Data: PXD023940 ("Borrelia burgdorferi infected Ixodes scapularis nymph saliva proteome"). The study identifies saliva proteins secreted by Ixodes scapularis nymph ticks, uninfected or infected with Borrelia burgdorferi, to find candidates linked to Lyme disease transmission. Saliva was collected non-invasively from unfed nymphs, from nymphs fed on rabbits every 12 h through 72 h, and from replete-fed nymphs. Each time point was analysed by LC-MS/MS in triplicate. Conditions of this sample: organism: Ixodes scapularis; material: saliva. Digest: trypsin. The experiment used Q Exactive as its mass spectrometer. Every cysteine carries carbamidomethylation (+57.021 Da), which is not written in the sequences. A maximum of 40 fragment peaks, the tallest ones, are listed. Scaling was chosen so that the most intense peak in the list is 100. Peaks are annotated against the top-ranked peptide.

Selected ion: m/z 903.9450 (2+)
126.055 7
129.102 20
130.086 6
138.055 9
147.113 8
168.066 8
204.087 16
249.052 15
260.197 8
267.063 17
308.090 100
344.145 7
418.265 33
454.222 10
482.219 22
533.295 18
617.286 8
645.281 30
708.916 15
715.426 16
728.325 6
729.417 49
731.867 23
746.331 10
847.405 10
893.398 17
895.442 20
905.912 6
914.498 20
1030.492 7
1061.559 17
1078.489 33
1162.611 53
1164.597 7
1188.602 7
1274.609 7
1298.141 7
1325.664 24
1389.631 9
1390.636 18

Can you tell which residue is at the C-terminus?
Lysine, written K.

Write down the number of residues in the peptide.
16 amino acid residues.

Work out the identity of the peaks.
y1-H2O = 129.102, y1-NH3 = 130.086, y1 = 147.113, y2 = 260.197, y4 = 418.265, a4 = 454.222, b4 = 482.219, y5 = 533.295, a5 = 617.286, b5 = 645.281, b6-H2O = 728.325, y7 = 729.417, y13(2+) = 731.867, b6 = 746.331, y15(2+) = 847.405, b7 = 893.398, p-NH3(2+) = 895.442, y9 = 914.498, y10 = 1061.559, b9 = 1078.489, y11 = 1162.611, b11 = 1274.609, y12 = 1325.664, b12 = 1389.631

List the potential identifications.
ICAHYTFGQPVDGTLK
How sure: 0.99
Close rivals: none close

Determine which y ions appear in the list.
y1, y2, y4, y5, y7, y9, y10, y11, y12, y13 and y15.

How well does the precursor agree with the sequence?
Calculated m/z 903.9458 implies an error of -0.9 ppm.

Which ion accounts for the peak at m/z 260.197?
The peak at m/z 260.197 is the ion y2, which here means the last 2 residues (LK), charge 1+.